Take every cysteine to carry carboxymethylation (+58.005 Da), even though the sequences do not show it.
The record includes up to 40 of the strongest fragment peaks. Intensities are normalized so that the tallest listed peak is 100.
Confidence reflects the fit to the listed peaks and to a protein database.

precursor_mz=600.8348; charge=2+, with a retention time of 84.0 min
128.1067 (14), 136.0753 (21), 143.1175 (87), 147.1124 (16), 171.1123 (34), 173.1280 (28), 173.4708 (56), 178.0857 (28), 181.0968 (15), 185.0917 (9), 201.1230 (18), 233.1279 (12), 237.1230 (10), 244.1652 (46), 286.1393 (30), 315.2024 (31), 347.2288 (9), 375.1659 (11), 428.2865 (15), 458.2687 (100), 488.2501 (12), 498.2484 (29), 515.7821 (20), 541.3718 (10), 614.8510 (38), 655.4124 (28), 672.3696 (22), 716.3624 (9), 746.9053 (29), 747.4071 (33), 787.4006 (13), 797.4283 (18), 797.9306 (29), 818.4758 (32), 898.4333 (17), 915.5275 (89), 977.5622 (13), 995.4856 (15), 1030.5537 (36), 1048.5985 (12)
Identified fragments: 147.11: y1 +K; 244.17: y2 +P; 315.20: y3 +A; 428.29: y4 +L; 541.37: y5 +I; 655.41: y6 +N; 818.48: y7 +Y; 915.53: y8 +P; 458.27: y8^2; 1030.55: y9 +D; 515.78: y9^2; 171.11: b2 +GL; 286.14: b3 +D; 143.12: a2; 375.17: internal-PYN; 488.25: internal-PYNI; 672.37: internal-PYNILA; 136.08: imm Y
Shortlist:
  GLDPYNILAPK, probability 0.99
Formula: C56H89N13O16 | Precursor error: +0.0 ppm | Share of listed intensity explained: 58% | Cleavages seen: 9 of 10 | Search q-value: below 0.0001 | Organism: Sus scrofa | Precursor neutral mass: 1199.655 Da | Residues whose order the peaks leave open: G1-L2

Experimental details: Source species: Sus scrofa. The sample: material: vocal fold; treatment: decellularized. Proteolysis: trypsin. Mass spectrometer: Orbitrap Fusion.